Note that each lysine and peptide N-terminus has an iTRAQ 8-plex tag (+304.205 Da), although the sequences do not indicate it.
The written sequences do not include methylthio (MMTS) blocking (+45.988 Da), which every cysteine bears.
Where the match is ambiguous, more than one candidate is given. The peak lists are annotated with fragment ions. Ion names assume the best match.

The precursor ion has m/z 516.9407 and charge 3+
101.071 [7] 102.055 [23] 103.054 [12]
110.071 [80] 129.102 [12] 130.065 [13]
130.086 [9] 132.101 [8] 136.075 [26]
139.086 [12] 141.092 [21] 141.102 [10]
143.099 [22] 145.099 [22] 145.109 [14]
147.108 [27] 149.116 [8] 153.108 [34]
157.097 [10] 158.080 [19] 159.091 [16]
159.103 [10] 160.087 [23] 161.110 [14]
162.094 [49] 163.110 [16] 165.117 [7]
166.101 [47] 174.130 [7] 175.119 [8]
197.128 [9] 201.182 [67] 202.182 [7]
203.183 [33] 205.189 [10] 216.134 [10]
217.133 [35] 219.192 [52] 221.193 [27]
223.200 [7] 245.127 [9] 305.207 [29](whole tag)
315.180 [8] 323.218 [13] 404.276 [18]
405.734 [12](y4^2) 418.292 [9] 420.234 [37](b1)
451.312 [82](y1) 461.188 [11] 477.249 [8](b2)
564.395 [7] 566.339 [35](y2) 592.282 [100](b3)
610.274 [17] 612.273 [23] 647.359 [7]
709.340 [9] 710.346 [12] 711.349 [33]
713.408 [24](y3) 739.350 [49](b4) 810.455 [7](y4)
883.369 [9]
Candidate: N[Deamidated]GDFPFDK - high, 99%
Modified residues: deamidation on N1 | Molecular formula: C57[13C]14H105N15[15N]2O21 | Error: -5.1 ppm | Intensity explained: 27% | Backbone bonds with an ion: 7 of 7 | Precursor neutral mass: 1547.800 Da | Residues the ladder does not order: none

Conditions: The sample analysed here came from Trichinella pseudospiralis. ES proteins digested enzymatically, labelled with iTRAQ (113/117 USA, 114/118 AUS, 115/119 RUS), pooled and fractionated; LC-MS/MS on Q Exactive. Sample conditions: material: excretory-secretory products of muscle larvae; time: muscle larva stage; isolates mixed: USA, Australia, Russia (2 channels each). Cleaved with trypsin. The instrument used was Q Exactive.